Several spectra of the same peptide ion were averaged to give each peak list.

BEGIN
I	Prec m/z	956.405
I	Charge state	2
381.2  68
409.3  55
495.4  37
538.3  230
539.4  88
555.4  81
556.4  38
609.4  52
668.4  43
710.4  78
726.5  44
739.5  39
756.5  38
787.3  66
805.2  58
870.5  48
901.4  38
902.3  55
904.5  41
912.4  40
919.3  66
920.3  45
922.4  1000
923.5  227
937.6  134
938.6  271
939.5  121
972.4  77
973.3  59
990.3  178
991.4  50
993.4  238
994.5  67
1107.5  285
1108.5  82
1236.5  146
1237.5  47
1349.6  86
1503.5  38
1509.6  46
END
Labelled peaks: [(409.3, "y3"), (538.3, "y4"), (539.4, "y4 iso1"), (609.4, "y5"), (710.4, "y6"), (787.3, "b8-H2O"), (805.2, "b8"), (870.5, "y16(2+)"), (901.4, "b9-H2O"), (902.3, "b9-NH3"), (904.5, "y8-H2O"), (919.3, "b9"), (920.3, "b9 iso1"), (922.4, "y8"), (923.5, "y8 iso1"), (972.4, "b10-H2O"), (990.3, "b10"), (991.4, "b10 iso1"), (993.4, "y9"), (994.5, "y9 iso1"), (1107.5, "y10"), (1108.5, "y10 iso1"), (1236.5, "y11"), (1237.5, "y11 iso1"), (1349.6, "y12"), (1503.5, "b15"), (1509.6, "y14")]
Peptide matches:
  TADDGCLENAPDTAEFSR, confident, 99%
Theoretical neutral mass: 1910.7952 Da | Cleavages seen: 11 of 17 | Protein's organism: Rattus norvegicus | Residues whose order the peaks leave open: T1-A2, G5-C6, P11-D12, F16-R18

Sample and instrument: The material is from Rattus norvegicus. Spectra were acquired by CID fragmentation. The fragment scans are low resolution (about ±0.5 m/z).